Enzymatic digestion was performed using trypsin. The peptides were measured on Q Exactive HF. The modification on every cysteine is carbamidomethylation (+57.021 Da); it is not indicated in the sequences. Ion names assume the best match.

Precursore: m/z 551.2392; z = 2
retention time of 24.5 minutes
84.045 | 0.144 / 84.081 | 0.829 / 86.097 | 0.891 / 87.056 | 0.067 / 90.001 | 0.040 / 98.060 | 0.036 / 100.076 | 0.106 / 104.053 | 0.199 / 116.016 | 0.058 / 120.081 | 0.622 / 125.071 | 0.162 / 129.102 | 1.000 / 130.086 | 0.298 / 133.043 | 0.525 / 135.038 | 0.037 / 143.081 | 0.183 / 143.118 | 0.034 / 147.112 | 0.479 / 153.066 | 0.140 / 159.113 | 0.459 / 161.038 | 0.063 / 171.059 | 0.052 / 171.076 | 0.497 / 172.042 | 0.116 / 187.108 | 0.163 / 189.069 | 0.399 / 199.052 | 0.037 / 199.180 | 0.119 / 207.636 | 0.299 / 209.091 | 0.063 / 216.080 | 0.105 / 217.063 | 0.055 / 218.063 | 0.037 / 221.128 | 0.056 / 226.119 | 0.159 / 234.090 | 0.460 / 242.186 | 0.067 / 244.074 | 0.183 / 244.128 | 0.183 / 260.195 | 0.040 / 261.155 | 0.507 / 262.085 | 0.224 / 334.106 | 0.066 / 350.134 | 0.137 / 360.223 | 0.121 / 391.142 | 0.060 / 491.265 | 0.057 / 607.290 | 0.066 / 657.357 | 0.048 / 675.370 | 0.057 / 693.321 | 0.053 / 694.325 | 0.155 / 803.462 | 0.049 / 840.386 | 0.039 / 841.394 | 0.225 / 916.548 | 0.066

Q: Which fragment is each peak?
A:
| m/z | ion |
|---|---|
| 147.112 | y1+ +K |
| 261.155 | y2+ +N |
| 360.223 | y3+ +V |
| 491.265 | y4+ +M |
| 693.321 | y6+ +SD |
| 840.386 | y7+ +F |
| 262.085 | b2+ +CT |
| 129.102 | y1-H2O+ |
| 130.086 | y1-NH3+ |
| 244.128 | y2-NH3+ |
| 244.074 | b2-H2O+ |
| 391.142 | b3-H2O+ |
| 133.043 | a1+ |
| 234.090 | a2+ |
| 334.106 | internal SDM |
| 350.134 | internal FSD |
| 84.081 | Imm-K-NH3 |
| 87.056 | Imm-N |
| 104.053 | Imm-M |
| 120.081 | Imm-F |

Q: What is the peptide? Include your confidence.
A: CTFSDMVNK
Estimated probability: 99%

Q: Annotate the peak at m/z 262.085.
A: m/z 262.085 is assigned as b2+, that is, the first 2 residues (CT), charge 1+.

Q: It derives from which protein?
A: Venom Protein (A0A646QC78, Hemiscolopendra marginata), residues 64 to 72; the same sequence is also encoded elsewhere (other genes: 1).